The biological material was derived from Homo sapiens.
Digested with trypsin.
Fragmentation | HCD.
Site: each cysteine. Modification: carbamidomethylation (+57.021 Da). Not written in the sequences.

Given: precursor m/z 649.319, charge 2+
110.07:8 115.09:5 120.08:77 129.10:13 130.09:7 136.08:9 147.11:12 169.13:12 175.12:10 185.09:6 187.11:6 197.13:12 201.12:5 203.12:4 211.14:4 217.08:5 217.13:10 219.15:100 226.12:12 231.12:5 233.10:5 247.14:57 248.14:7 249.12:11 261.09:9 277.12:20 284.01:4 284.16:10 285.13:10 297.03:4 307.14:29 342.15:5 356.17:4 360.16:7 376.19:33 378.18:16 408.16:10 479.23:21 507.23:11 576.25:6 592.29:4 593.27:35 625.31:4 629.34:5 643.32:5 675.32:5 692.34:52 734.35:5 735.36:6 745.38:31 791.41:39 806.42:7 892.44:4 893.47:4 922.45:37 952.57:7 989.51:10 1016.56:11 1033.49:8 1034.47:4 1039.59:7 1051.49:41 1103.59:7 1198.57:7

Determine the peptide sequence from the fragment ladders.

The 2+ precursor ion, m/z 649.319, has neutral mass 1296.623 Da.

The y ions, taken from the C-terminus, build up from water plus a proton (19.018):
y1 147.11: +128.09 = K
y2 307.14: +160.03 = C(+57.02)
y3 378.18: +71.04 = A
y4 479.23: +101.05 = T
y5 593.27: +114.04 = N
y6 692.34: +99.07 = V
y7 791.41: +99.07 = V
y8 922.45: +131.04 = M
y9 1051.49: +129.04 = E
y10 1198.57: +147.08 = F
MH+ exceeds the last y ion by 99.06, corresponding to V

b ladder from the N-terminus, baseline proton = 1.007:
b2 247.14: +246.13 = possibly F + V (order not shown)
b3 376.19: +129.05 = E
b4 507.23: +131.04 = M

The matching peptide is VFEMVVNTACK; 1296.621 Da is its calculated mass.

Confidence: 99%
Labelled peaks:
mz,ion
219.15,a(2)
120.08,immonium F
247.14,b(2)
692.34,y(6)
1051.49,y(9)
791.41,y(7)
922.45,y(8)
593.27,y(5)
376.19,b(3)
307.14,y(2)
479.23,y(4)
277.12,int. FE
378.18,y(3)
129.10,y(1)-H2O
147.11,y(1)
507.23,b(4)
249.12,int. FE-CO
408.16,int. FEM
261.09,int. EM
1198.57,y(10)
130.09,y(1)-NH3
360.16,int. EMV
576.25,y(5)-NH3
231.12,int. MV
233.10,int. EM-CO
675.32,y(6)-NH3
342.15,int. EMV-H2O
203.12,int. MV-CO
1034.47,y(9)-NH3